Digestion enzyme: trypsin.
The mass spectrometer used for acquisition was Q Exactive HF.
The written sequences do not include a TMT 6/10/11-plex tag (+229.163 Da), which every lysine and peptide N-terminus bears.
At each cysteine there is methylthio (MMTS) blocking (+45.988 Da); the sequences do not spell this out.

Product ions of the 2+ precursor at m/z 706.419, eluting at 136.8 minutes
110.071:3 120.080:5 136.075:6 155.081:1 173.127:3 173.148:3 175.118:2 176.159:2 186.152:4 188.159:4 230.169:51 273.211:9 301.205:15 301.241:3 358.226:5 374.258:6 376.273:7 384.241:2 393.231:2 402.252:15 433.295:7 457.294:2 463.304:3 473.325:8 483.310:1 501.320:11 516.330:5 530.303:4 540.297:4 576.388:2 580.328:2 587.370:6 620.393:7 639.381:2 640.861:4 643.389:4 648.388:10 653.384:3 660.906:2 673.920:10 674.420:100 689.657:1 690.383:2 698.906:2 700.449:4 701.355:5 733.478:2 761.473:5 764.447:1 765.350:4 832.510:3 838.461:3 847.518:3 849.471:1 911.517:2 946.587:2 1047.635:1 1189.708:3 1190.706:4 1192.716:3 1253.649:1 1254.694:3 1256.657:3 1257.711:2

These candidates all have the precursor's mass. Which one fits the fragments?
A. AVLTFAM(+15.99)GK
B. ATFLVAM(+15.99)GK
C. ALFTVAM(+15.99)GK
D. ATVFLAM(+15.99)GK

The answer is D.

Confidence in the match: high, 99%
Ions assigned: 674.420 (precursor-CH4SO^2), 230.169 (tag ion), 402.252 (b(2)), 301.205 (b(1)), 501.320 (b(3)), 648.388 (b(4)), 273.211 (a(1)), 473.325 (a(3)), 376.273 (y(1)), 620.393 (a(4)), 433.295 (y(2)), 587.370 (y(4)-CH4SO), 374.258 (a(2)), 516.330 (y(3)-CH4SO), 761.473 (b(5)), 120.080 (Imm-F), 700.449 (y(5)-CH4SO), 847.518 (y(6)-CH4SO), 832.510 (b(6)), 384.241 (b(2)-H2O), 911.517 (y(6)), 946.587 (y(7)-CH4SO), 580.328 (y(3)), 733.478 (a(5)), 764.447 (y(5)), 483.310 (b(3)-H2O), 1047.635 (y(8)-CH4SO)